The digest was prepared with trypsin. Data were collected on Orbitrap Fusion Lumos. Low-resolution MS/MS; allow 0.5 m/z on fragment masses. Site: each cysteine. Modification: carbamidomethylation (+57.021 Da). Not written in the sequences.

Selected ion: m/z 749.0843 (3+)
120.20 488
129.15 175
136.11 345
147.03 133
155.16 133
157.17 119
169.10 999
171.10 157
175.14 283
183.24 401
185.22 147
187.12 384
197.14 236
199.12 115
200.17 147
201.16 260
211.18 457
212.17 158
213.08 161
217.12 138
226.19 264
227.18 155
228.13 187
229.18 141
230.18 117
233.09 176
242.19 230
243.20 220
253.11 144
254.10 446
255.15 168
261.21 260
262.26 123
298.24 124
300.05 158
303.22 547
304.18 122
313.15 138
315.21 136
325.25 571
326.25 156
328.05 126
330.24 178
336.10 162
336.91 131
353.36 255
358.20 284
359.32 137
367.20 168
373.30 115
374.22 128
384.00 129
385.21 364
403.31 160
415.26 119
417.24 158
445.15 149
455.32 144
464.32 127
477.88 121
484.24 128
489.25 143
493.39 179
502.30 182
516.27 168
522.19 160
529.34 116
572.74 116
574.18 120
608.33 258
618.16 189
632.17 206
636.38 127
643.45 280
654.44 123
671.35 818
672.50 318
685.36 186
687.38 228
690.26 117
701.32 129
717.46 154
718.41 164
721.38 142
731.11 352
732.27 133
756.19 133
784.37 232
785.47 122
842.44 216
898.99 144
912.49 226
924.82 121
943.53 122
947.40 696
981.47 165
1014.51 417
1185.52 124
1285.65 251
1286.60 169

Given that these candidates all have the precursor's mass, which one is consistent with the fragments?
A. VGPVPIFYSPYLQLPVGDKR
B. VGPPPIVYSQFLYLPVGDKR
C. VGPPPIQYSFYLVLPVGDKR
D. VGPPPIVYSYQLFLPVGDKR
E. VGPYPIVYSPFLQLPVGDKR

Answer: A
The matched b and y ions number 16 for A, 10 for B, 8 for C, 8 for D and 10 for E.

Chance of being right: 0.99
Ion assignments:
120.20 → immonium F
136.11 → immonium Y
157.17 → b2 or y1-H2O
175.14 → y1
226.19 → a3
254.10 → b3
303.22 → y2
325.25 → a4
529.34 → b10²⁺
574.18 → y5
643.45 → y11²⁺
671.35 → y6
672.50 → y6 isotope
687.38 → y12²⁺
731.11 → b13²⁺
784.37 → y7
785.47 → y7 isotope
842.44 → y14²⁺
898.99 → y15²⁺
912.49 → y8
947.40 → y16²⁺
1285.65 → y11
1286.60 → y11 isotope